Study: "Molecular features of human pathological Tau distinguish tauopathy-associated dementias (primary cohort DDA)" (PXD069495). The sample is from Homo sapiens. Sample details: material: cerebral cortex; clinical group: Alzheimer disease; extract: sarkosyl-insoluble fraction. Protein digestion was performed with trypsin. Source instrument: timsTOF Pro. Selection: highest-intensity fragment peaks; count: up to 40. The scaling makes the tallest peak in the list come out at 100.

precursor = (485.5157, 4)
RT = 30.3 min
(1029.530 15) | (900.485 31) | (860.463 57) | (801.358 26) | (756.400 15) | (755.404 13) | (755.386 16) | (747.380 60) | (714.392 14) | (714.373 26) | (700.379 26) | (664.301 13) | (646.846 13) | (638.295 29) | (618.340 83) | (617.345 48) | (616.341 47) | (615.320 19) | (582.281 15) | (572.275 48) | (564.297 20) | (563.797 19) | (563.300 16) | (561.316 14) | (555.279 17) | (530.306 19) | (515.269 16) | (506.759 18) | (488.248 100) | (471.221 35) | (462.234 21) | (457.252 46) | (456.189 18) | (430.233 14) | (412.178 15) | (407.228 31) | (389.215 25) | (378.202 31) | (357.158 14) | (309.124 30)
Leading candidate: VKDQGSVVPESLKDQGPR (prob. 99%)
Monoisotopic mass: 1938.0171 Da; Precursor error: +8.6 ppm; Matched intensity: 29%; Bonds covered: 9 of 17; Protein's organism: Homo sapiens; Observed mass: 1938.034 Da
Peak annotations: y5 at 572.275; y4 at 457.252; y8 at 900.485; b8 2+ at 407.228; b7 at 714.373; y6 at 700.379; b11 2+ isotope at 564.297; b11 2+ at 563.797; b6 at 615.320; y9-NH3 2+ at 506.759; b11-NH3 2+ at 555.279; y9 2+ at 515.269; y9 at 1029.530